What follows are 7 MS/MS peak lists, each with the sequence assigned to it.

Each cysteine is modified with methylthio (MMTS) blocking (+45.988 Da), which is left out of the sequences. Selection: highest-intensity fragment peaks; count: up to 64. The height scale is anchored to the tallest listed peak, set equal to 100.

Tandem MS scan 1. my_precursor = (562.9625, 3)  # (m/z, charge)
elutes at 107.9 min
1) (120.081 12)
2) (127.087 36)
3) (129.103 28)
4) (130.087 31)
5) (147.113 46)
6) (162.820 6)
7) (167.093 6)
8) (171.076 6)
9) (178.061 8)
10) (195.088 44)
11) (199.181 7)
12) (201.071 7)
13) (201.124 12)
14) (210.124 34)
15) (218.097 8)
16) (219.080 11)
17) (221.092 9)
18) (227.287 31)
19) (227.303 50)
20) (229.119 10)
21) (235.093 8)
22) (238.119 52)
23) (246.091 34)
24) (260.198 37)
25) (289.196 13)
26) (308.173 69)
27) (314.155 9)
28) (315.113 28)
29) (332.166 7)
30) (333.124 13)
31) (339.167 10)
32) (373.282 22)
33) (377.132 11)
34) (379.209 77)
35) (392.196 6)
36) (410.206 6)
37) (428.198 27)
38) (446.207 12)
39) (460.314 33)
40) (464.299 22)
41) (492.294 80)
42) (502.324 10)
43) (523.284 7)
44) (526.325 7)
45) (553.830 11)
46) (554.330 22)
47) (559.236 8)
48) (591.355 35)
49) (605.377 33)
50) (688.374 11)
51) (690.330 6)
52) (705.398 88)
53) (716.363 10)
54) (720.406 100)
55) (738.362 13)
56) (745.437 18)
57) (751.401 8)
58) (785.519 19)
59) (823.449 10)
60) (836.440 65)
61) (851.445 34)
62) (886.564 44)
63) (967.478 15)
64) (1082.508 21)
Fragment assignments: 147.113 = y1; 260.198 = y2; 373.282 = y3; 460.314 = y4; 591.355 = y5; 705.398 = y6; 836.440 = y7; 967.478 = y8; 1082.508 = y9; 195.088 = b2; 308.173 = b3; 379.209 = b4; 492.294 = b5; 605.377 = b6; 720.406 = b7; 851.445 = b8; 129.103 = y1-H2O; 130.087 = y1-NH3; 688.374 = y6-NH3; 410.206 = y7-NH3(2+); 167.093 = a2; 464.299 = a5; 823.449 = a8; 201.071 = int. MS-H2O; 201.124 = int. SL; 218.097 = int. MN-CO; 219.080 = int. MS; 229.119 = int. LD; 246.091 = int. MN; 314.155 = int. MSL-H2O; 315.113 = int. NMS-H2O; 332.166 = int. MSL; 333.124 = int. NMS; 377.132 = int. MMN; 446.207 = int. NMSL
Peptide candidates:
- GHLALLDMMNMSLIK (firm, 99%)
Elemental formula: C73H127N19O20S3
Calculated monoisotopic mass: 1685.8667 Da
Error: -0.6 ppm
Backbone bonds with an ion: 13 of 14
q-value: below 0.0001
Residues whose order the peaks leave open: G1-H2

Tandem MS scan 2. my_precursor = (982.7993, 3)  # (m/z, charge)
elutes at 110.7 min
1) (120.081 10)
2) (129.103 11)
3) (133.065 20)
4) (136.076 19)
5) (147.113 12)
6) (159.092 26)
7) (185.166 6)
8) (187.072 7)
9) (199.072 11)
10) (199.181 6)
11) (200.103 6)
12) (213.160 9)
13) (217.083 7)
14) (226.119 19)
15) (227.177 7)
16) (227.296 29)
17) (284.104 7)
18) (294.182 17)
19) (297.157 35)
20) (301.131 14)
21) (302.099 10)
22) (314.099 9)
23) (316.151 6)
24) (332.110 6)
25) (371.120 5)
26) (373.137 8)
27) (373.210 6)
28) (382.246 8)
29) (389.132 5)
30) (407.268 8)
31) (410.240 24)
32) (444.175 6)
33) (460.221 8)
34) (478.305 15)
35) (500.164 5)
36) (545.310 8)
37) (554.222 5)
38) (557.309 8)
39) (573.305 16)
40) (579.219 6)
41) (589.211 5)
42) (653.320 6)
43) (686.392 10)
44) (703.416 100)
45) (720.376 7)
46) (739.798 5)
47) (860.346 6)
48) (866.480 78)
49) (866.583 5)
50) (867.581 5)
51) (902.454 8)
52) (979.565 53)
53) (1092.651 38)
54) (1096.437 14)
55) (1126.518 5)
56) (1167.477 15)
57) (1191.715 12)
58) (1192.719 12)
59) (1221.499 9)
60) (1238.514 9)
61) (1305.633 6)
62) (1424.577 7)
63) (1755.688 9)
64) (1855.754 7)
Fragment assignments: 147.113 = y1; 294.182 = y2; 407.268 = y3; 478.305 = y4; 703.416 = y6; 866.480 = y7; 979.565 = y8; 1092.651 = y9; 1191.715 = y10; 301.131 = b2; 579.219 = b4; 1096.437 = b10; 1167.477 = b11; 1238.514 = b12; 1424.577 = b14; 1755.688 = b17; 129.103 = y1-H2O; 686.392 = y6-NH3; 284.104 = b2-NH3; 185.166 = int. VI-CO; 187.072 = int. GE; 199.072 = int. SE-H2O; 199.181 = int. IL-CO; 200.103 = int. QA; 213.160 = int. VI; 217.083 = int. SE; 226.119 = int. PQ; 227.177 = int. IL; 297.157 = int. PQA; 302.099 = int. GED; 314.099 = int. EDS-H2O; 316.151 = int. SEV; 332.110 = int. EDS; 373.137 = int. AGED; 389.132 = int. GEDS; 410.240 = int. PQAI; 460.221 = int. YPQA; 557.309 = int. PQAIF; 120.081 = imm. F; 136.076 = imm. Y; 159.092 = imm. W; 1192.719 = y10 isotope
Peptide candidates:
- WNYDGSSTGQAAGEDSEVILYPQAIFK (firm, 99%)
Elemental formula: C132H192N32O45
Calculated monoisotopic mass: 2945.3719 Da
Error: +1.4 ppm
Backbone bonds with an ion: 15 of 26
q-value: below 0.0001
Source protein: Glutamine synthetase cytosolic isozyme 1-3 (GLN1-3, Q9LVI8)
Residues whose order the peaks leave open: W1-N2, Y3-D4, G5-Q10, G13-E14, D15-E17, P22-Q23

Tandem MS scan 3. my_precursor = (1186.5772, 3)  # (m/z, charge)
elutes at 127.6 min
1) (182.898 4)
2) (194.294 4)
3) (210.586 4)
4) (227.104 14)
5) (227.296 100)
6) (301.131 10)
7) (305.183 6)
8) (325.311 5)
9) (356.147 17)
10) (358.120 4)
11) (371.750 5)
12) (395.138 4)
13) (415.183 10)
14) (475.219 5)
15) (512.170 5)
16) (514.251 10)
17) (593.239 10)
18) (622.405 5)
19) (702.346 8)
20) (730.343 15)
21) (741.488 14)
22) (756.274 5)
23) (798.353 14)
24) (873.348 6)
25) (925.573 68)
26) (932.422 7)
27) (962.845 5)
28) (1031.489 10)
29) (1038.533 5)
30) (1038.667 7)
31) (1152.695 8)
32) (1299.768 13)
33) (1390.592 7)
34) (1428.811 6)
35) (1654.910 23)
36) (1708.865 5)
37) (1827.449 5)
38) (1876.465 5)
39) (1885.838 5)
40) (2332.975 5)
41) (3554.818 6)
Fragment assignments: 305.183 = y3; 741.488 = y7; 925.573 = y9; 1038.667 = y10; 1152.695 = y11; 1299.768 = y12; 1428.811 = y13; 1654.910 = y15; 301.131 = b2; 593.239 = b4; 932.422 = b7; 1031.489 = b8; 1390.592 = b11; 1885.838 = b16-H2O; 227.104 = int. EP; 356.147 = int. EPE; 415.183 = int. PSTE; 514.251 = int. PSTEV; 730.343 = int. PEEFNL
Peptide candidates:
- WNYEPELVDEDPSTEVPEEFNLPSPLLISAK (good, 90%)
Elemental formula: C162H241N35O55
Calculated monoisotopic mass: 3556.7137 Da
Error: -1.1 ppm
Backbone bonds with an ion: 13 of 30
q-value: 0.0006
Residues whose order the peaks leave open: W1-N2, Y3-E4, P5-L7, D9-D11, P12-V16, P17-E18, P23-S24, P25-I28, S29-K31

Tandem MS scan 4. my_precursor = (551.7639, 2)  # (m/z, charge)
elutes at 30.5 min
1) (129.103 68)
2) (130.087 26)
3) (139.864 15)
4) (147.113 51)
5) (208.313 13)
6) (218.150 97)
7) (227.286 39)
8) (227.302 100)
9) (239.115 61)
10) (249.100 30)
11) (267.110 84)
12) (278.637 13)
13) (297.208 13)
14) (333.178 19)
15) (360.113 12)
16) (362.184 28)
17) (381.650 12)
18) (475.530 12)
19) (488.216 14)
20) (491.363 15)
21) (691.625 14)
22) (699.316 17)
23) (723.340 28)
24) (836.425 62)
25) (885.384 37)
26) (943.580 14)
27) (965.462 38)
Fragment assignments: 147.113 = y1; 218.150 = y2; 333.178 = y3; 723.340 = y7; 836.425 = y8; 965.462 = y9; 267.110 = b2; 699.316 = b6; 885.384 = b8; 129.103 = y1-H2O; 130.087 = y1-NH3; 249.100 = b2-H2O; 362.184 = b3-H2O; 239.115 = a2
Peptide candidates:
- HELSMTADAK (firm, 99%)
Elemental formula: C45H75N13O17S
Calculated monoisotopic mass: 1101.5125 Da
Error: +0.7 ppm
Backbone bonds with an ion: 7 of 9
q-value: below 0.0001
Residues whose order the peaks leave open: S4-T6

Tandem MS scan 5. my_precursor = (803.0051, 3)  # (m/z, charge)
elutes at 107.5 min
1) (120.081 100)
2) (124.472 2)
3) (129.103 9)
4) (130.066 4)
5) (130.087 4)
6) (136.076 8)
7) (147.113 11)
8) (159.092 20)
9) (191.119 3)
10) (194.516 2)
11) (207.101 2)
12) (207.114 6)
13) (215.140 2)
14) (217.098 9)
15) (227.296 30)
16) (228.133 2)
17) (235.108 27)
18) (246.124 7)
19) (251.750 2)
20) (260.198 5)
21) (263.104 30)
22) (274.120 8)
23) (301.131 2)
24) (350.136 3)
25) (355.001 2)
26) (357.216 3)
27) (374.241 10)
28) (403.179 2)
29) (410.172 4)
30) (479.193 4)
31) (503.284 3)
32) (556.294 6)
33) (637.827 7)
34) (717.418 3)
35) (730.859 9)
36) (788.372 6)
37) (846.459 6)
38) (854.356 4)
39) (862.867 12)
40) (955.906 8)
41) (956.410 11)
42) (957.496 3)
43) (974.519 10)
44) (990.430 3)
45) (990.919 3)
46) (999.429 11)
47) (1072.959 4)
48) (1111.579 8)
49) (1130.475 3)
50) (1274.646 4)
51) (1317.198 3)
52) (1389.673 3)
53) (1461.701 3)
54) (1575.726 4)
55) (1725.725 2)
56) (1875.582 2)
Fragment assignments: 147.113 = y1; 260.198 = y2; 374.241 = y3; 503.284 = y4; 717.418 = y6; 846.459 = y7; 974.519 = y8; 1111.579 = y9; 556.294 = y9(2+); 1274.646 = y10; 637.827 = y10(2+); 1389.673 = y11; 730.859 = y12(2+); 1575.726 = y13; 788.372 = y13(2+); 862.867 = y14(2+); 955.906 = y15(2+); 999.429 = y16(2+); 1072.959 = y17(2+); 1130.475 = y18(2+); 263.104 = b2; 410.172 = b3; 129.103 = y1-H2O; 130.087 = y1-NH3; 357.216 = y3-NH3; 957.496 = y8-NH3; 854.356 = y14-NH3(2+); 990.430 = y16-H2O(2+); 990.919 = y16-NH3(2+); 479.193 = b4-H2O; 235.108 = a2; 215.140 = int. TL; 228.133 = int. NL; 246.124 = int. SW-CO; 274.120 = int. SW; 301.131 = int. YH; 350.136 = int. DFS; 120.081 = imm. F; 136.076 = imm. Y; 159.092 = imm. W; 956.410 = y15(2+) isotope
Peptide candidates:
- FDFSWCDADYHQETLENLK (firm, 99%)
Elemental formula: C107H147N25O35S2
Calculated monoisotopic mass: 2405.9933 Da
Error: +0.1 ppm
Backbone bonds with an ion: 17 of 18
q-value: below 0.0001
Residues whose order the peaks leave open: T14-L15

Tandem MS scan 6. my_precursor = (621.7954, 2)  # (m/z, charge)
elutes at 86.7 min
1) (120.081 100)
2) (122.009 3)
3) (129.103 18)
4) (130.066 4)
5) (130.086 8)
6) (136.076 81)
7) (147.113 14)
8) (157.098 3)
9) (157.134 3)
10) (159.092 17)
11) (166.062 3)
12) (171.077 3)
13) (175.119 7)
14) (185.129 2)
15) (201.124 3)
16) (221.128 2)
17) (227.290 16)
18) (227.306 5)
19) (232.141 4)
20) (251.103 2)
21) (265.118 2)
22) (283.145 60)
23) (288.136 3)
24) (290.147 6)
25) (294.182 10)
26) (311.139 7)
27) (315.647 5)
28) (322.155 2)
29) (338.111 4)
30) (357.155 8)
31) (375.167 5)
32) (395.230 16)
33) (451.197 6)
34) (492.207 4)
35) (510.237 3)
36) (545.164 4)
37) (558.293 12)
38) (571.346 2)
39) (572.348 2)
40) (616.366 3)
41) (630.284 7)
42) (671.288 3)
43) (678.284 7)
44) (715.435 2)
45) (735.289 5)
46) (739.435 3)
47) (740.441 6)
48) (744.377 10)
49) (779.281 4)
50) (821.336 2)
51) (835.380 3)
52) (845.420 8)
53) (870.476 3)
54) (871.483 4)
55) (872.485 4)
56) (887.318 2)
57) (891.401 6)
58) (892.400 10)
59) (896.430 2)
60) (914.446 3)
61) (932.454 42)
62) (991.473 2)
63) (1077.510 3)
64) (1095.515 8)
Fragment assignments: 147.113 = y1; 294.182 = y2; 395.230 = y3; 558.293 = y4; 744.377 = y5; 845.420 = y6; 932.454 = y7; 1095.515 = y8; 311.139 = b2; 129.103 = y1-H2O; 130.086 = y1-NH3; 914.446 = y7-H2O; 1077.510 = y8-H2O; 283.145 = a2; 251.103 = int. YS; 265.118 = int. YT; 288.136 = int. TW; 357.155 = int. STW-H2O; 375.167 = int. STW; 451.197 = int. TWY; 120.081 = imm. F; 136.076 = imm. Y; 159.092 = imm. W
Peptide candidates:
- FYSTWYTFK (firm, 99%)
Elemental formula: C64H79N11O15
Calculated monoisotopic mass: 1241.5757 Da
Error: +0.4 ppm
Backbone bonds with an ion: 8 of 8
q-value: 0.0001
Residues whose order the peaks leave open: none

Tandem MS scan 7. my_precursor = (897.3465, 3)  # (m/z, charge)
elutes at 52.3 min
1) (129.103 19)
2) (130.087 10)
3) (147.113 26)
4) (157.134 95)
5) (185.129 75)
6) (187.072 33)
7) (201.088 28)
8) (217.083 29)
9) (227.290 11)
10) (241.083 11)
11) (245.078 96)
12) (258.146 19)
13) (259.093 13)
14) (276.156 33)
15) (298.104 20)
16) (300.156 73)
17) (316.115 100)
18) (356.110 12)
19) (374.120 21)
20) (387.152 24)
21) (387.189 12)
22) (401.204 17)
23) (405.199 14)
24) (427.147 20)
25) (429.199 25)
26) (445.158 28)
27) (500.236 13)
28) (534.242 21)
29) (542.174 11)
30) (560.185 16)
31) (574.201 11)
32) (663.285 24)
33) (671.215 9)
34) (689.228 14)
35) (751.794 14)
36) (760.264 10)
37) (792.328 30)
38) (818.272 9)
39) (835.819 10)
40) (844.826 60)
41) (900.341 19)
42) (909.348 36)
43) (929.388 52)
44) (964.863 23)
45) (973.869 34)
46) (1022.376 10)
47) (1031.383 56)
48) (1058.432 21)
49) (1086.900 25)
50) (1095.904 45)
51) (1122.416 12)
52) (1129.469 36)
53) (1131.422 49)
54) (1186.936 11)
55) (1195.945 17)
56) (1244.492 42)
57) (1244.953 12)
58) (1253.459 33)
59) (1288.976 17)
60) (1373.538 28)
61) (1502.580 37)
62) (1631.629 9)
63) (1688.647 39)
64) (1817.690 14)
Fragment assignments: 147.113 = y1; 276.156 = y2; 405.199 = y3; 534.242 = y4; 663.285 = y5; 792.328 = y6; 929.388 = y7; 1058.432 = y8; 1129.469 = y9; 1244.492 = y10; 1373.538 = y11; 1502.580 = y12; 751.794 = y12(2+); 1631.629 = y13; 1688.647 = y14; 844.826 = y14(2+); 1817.690 = y15; 909.348 = y15(2+); 973.869 = y16(2+); 1031.383 = y17(2+); 1095.904 = y18(2+); 1131.422 = y19(2+); 1195.945 = y20(2+); 1253.459 = y21(2+); 1288.976 = y22(2+); 185.129 = b2; 300.156 = b3; 429.199 = b4; 500.236 = b5; 129.103 = y1-H2O; 130.087 = y1-NH3; 258.146 = y2-H2O; 387.189 = y3-H2O; 835.819 = y14-H2O(2+); 900.341 = y15-H2O(2+); 964.863 = y16-H2O(2+); 1022.376 = y17-H2O(2+); 1086.900 = y18-H2O(2+); 1122.416 = y19-H2O(2+); 1186.936 = y20-H2O(2+); 1244.953 = y21-NH3(2+); 157.134 = a2; 401.204 = a4; 187.072 = int. AD; 201.088 = int. EA; 217.083 = int. DE-CO; 241.083 = int. EE-H2O; 245.078 = int. DE; 259.093 = int. EE; 298.104 = int. ADE-H2O; 316.115 = int. ADE; 356.110 = int. EDE-H2O; 374.120 = int. EDE; 387.152 = int. ADEA; 445.158 = int. DEAE
Peptide candidates:
- LADEAEDEEGEEEDAEHEEEEEK (firm, 99%)
Elemental formula: C106H156N26O56
Calculated monoisotopic mass: 2689.0158 Da
Error: +0.7 ppm
Backbone bonds with an ion: 22 of 22
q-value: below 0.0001
Residues whose order the peaks leave open: none

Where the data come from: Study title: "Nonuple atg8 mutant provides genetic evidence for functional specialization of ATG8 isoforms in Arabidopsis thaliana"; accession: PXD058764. The sample was obtained from Arabidopsis thaliana. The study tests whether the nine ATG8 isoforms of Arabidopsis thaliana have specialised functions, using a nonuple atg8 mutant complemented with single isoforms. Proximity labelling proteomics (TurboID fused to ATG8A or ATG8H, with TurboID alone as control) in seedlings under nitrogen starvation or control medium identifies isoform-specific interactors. Recorded for this sample: strain: Col-0; material: seedlings, 7-day-old; extract: streptavidin pull-down of biotinylated proteins, on-bead trypsin digest. Protease used: trypsin. Which instrument and fragmentation? Orbitrap Exploris 480 and HCD.